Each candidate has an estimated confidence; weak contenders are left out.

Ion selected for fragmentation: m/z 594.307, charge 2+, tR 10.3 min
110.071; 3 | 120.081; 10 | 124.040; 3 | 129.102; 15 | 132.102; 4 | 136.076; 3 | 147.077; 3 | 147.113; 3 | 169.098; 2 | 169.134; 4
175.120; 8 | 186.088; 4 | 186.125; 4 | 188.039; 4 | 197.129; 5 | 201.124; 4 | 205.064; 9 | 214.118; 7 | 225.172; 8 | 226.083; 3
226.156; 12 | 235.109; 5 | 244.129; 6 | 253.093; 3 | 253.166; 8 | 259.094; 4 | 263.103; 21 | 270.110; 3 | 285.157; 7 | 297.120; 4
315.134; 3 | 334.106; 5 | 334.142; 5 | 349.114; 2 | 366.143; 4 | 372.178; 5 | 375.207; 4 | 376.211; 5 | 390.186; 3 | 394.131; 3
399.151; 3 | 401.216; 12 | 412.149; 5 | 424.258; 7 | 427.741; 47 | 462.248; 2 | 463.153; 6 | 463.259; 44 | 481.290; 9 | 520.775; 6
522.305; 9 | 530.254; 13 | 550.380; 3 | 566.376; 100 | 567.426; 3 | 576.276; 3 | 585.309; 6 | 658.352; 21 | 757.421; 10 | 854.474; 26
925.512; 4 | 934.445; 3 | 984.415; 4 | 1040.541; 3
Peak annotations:
175.120 y1 +R
401.216 y3 +PE
757.421 y6 +VKE
854.474 y7 +P
427.741 y7++
925.512 y8 +A
463.259 y8++
1040.541 y9 +D
520.775 y9++
263.103 b2 +FD
334.142 b3 +A
658.352 b6 +PVK
235.109 a2
585.309 parent-H2O++
169.098 int. AP
169.134 int. PV-CO
197.129 int. PV
120.081 imm(F)
Peptide: FDAPVKEPER (99%)
Chemical formula: C53H82N14O17
Intensity explained: 42%
Bond coverage: 7 of 9
From protein: Aldehyde:ferredoxin oxidoreductase (SAMN02745219_01163, A0A1M6EA57)
Position in protein: 210-219
Order taken from the database: V5-K6, P8-E9

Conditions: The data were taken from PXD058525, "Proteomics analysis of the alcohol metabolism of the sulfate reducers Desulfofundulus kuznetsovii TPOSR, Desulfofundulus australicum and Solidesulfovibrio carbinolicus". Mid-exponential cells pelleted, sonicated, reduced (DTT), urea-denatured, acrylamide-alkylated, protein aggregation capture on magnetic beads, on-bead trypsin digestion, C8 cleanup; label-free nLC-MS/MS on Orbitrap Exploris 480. Recorded for this sample: organism: Desulfofundulus kuznetsovii; strain: TPOSR; material: cells; genotype: wild type; treatment: electron donor: butanol; dose: 5 mM; medium: sulfate basal medium with cobalt and vitamin B12; time: mid-exponential phase; setting: 55 °C. Protease: trypsin. Fragmentation: HCD; instrument: Orbitrap Exploris 480.